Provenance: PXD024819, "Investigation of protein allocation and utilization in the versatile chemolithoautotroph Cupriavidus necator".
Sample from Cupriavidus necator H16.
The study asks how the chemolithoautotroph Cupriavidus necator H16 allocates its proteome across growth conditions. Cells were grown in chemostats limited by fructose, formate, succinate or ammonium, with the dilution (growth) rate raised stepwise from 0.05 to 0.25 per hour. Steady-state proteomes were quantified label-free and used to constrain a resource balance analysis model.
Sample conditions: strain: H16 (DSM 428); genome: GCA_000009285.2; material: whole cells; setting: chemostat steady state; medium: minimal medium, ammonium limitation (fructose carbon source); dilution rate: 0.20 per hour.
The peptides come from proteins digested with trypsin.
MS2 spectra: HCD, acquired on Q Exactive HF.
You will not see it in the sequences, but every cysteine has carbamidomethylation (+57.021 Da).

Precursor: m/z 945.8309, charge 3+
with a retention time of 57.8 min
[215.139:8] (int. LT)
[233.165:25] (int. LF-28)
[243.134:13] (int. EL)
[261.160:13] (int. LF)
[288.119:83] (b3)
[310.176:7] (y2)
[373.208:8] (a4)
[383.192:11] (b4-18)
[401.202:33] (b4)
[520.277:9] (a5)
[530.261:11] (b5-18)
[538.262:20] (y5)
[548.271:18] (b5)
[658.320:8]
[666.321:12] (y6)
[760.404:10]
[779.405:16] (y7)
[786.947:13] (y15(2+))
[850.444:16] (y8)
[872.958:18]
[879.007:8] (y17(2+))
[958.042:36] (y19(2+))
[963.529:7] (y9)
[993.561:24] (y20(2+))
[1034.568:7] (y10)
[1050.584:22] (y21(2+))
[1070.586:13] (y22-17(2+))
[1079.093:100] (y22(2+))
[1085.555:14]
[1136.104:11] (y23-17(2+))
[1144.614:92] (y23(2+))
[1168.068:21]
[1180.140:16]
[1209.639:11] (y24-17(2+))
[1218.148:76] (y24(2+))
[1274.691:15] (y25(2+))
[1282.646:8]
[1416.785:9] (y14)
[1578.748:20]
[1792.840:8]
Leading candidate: SAELFMGNAGTAIRPLTAALALQGGNYK
Posterior probability: 0.99
Alternatives: none close
Elemental formula: C125H203N35O38S
Calculated monoisotopic mass: 2834.4749 Da
Error: -1.4 ppm
Intensity explained: 86%
Cleavages seen: 17 of 27
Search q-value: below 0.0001
Protein match: 3-phosphoshikimate 1-carboxyvinyltransferase (aroA, Q0KDH9)
Species: Cupriavidus necator
Order taken from the database: S1-E3, G10-T11, A12-I13, P15-A18, G24-N26, Y27-K28